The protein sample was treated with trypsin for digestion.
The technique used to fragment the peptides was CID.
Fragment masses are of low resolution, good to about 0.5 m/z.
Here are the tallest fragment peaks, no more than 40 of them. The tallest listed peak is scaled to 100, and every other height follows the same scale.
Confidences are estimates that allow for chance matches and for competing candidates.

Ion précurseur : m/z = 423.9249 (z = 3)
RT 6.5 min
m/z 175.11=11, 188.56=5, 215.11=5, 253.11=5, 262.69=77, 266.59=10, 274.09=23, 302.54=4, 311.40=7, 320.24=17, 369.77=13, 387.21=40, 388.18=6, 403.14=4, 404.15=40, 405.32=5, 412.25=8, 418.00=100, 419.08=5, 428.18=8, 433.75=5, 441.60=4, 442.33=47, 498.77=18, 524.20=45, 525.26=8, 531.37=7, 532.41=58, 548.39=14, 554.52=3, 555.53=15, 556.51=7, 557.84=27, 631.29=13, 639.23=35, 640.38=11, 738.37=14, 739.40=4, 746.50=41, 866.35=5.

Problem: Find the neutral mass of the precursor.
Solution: From (m/z − 1.00728) × 3 we get 1268.753 Da.

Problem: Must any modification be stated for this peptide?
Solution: Yes, this peptide carries an iTRAQ 8-plex tag on the N-terminus.

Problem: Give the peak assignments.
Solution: 175.11 y1; 262.69 y4++; 266.59 b2++; 274.09 y2; 320.24 y5++; 369.77 y6++; 387.21 y3; 388.18 y3 M+1; 404.15 b1; 405.32 b1 M+1; 418.00 prec-H2O+++; 442.33 b5++; 498.77 b6++; 524.20 y4; 525.26 y4 M+1; 532.41 b2; 548.39 b7++; 631.29 b3; 639.23 y5; 640.38 y5 M+1; 738.37 y6; 739.40 y6 M+1; 746.50 b4

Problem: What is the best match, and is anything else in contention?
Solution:
- (itraq8)-VQVDHIVR, probability 0.99

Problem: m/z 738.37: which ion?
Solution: m/z 738.37 is labelled y6, which refers to the last 6 residues (VDHIVR), charge 1+.

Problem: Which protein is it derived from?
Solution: Histone chaperone ASF1 (ASF1, P32447), residues 130 to 137.